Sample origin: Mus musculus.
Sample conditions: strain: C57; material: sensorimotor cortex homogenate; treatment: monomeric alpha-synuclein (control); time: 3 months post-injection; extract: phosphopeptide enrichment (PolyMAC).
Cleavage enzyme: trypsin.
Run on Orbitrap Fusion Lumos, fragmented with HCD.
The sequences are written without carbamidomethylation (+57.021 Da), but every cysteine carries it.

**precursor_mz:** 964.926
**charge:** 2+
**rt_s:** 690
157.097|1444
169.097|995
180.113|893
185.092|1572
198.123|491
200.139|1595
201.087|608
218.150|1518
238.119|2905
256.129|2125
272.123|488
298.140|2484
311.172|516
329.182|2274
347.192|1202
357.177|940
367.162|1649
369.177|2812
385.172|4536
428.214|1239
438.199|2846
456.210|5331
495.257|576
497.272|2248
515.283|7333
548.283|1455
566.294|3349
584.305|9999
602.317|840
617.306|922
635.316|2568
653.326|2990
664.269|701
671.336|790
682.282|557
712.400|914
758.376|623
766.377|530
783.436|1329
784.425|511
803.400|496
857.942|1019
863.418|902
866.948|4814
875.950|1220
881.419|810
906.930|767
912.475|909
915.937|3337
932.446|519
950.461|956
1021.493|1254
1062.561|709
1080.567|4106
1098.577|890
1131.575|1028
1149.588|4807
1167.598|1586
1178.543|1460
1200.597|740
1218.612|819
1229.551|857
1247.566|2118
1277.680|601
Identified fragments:
y2 +AK 218.150
y3 +E 347.192
y5 +PA 515.283
y6 +S(ph) 682.282
y8 +AK 881.419
y11 +PAE 1178.543
b2 +SP 185.092
b3 +A 256.129
b4 +E 385.172
b5 +A 456.210
b6 +K 584.305
b12 1247.566
y2-H2O 200.139
y3-H2O 329.182
y5-H2O 497.272
y6-H2O 664.269
y7-H3PO4 712.400
y8-H3PO4 783.436
y9-H3PO4 912.475
y11-H3PO4 1080.567
b3-H2O 238.119
b4-H2O 367.162
b5-H2O 438.199
b6-H2O 566.294
b7-H3PO4 653.326
b10-H3PO4 950.461
b11-H3PO4 1021.493
b12-H3PO4 1149.588
b12-H2O 1229.551
a2 157.097
a4 357.177
a5 428.214
prec-H3PO4²⁺ 915.937
internal PA 169.097
internal AE 201.087
internal AEA 272.123
internal PAE 298.140
internal PAEA 369.177
First choice: SPAEAKS(ph)PAEAKS(ph)PAEAK 0.90; S(ph)PAEAKSPAEAKS(ph)PAEAK 0.10
Too few site-determining ions to place the modification firmly.
Molecular formula: C75H127N21O34P2 | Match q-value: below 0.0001 | Protein's organism: Mus musculus | Precursor neutral mass: 1927.837 Da